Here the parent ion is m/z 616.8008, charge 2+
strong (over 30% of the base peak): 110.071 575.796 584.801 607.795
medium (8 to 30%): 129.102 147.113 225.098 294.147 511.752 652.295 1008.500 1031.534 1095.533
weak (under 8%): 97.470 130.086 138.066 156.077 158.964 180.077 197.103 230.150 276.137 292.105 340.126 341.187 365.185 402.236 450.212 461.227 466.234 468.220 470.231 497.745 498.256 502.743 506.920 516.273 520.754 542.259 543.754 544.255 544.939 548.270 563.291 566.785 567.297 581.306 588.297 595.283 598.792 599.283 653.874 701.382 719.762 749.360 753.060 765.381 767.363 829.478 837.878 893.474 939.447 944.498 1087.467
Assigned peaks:
* 147.113 = y1 +K
* 294.147 = y2 +M[+15.9949]
* 365.185 = y3 +A
* 466.234 = y4 +T
* 595.283 = y5 +E
* 652.295 = y6 +G
* 765.381 = y7 +I
* 893.474 = y8 +K
* 1008.500 = y9 +D
* 1095.533 = y10 +S
* 548.270 = y10(2+)
* 225.098 = b2 +HS
* 340.126 = b3 +D
* 468.220 = b4 +K
* 581.306 = b5 +I
* 767.363 = b7 +GE
* 939.447 = b9 +TA
* 470.231 = b9(2+)
* 543.754 = b10(2+) +M[+15.9949]
* 129.102 = y1-18
* 130.086 = y1-17
* 230.150 = y2-64
* 276.137 = y2-18
* 402.236 = y4-64
* 588.297 = y6-64
* 701.382 = y7-64
* 829.478 = y8-64
* 944.498 = y9-64
* 1031.534 = y10-64
* 516.273 = y10-64(2+)
* 450.212 = b4-18
* 563.291 = b5-18
* 749.360 = b7-18
* 461.227 = b9-18(2+)
* 197.103 = a2
* 584.801 = precursor-64(2+)
* 607.795 = precursor-18(2+)
* 110.071 = immonium H
* 544.255 = b10(2+) iso1
Putative peptide: HSDKIGETAM[+15.9949]K [99%]
Mass error: +0.3 ppm
Intensity explained: 79%
Bond coverage: 10 of 10
Neutral mass: 1231.587 Da
Order taken from the database: none

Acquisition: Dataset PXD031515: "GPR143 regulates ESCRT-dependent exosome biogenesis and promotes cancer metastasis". Species sampled: Homo sapiens. The instrument was Q Exactive.